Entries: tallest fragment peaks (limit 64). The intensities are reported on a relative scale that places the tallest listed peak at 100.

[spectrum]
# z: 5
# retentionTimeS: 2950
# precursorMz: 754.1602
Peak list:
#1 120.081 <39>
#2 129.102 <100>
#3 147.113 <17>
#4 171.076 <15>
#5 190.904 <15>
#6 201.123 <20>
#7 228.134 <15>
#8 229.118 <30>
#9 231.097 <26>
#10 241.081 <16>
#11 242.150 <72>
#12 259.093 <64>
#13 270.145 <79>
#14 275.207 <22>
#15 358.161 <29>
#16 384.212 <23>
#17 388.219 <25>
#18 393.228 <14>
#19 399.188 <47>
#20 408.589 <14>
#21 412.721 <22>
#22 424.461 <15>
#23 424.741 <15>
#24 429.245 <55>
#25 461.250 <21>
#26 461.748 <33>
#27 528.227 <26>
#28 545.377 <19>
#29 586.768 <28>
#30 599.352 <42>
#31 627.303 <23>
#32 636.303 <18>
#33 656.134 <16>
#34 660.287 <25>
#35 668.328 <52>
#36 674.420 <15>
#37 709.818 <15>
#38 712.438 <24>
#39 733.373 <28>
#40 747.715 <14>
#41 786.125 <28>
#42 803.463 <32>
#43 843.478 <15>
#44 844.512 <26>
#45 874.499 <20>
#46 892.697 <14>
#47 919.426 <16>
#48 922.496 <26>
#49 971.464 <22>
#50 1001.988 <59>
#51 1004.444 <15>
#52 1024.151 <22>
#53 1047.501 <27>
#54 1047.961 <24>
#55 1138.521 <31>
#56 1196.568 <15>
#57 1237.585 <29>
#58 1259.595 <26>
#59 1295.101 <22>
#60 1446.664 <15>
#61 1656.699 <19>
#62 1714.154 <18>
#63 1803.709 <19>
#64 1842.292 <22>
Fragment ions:
- y1, 147.113
- y2, 275.207
- y5, 545.377
- y6, 674.420
- y7, 803.463
- y8, 874.499
- y19++, 1001.988
- y19+++, 668.328
- y31+++, 1047.501
- b2, 171.076
- b3, 270.145
- b4, 399.188
- b5, 528.227
- b6, 627.303
- y1-H2O, 129.102
- y7-H2O++, 393.228
- a3, 242.150
- int VEE, 358.161
First choice: [+42.0106]-AGVEEVAASGSHLNGDLDPDDREEGAASTAEEAAKKK
P(correct): 0.90
Mods: acetylation on the N-terminus | Calculated monoisotopic mass: 3765.7565 Da | Cleavages seen: 12 of 36 | Protein: Methionine aminopeptidase 2 (METAP2, P50579) | Protein's organism: Homo sapiens | Measured neutral mass: 3765.765 Da | Order not shown by the fragments: A1-G2, A7-D18, P19-T29, A33-K35

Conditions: Organism: Homo sapiens. Sample conditions: clinical group: histologically normal; time: fetal; material: ovary; extract: basic reversed-phase peptide fractionation; method: basic reversed-phase fractionation, LTQ Orbitrap Elite; fraction: 21. The proteins had been digested by trypsin. Which fragmentation method? HCD.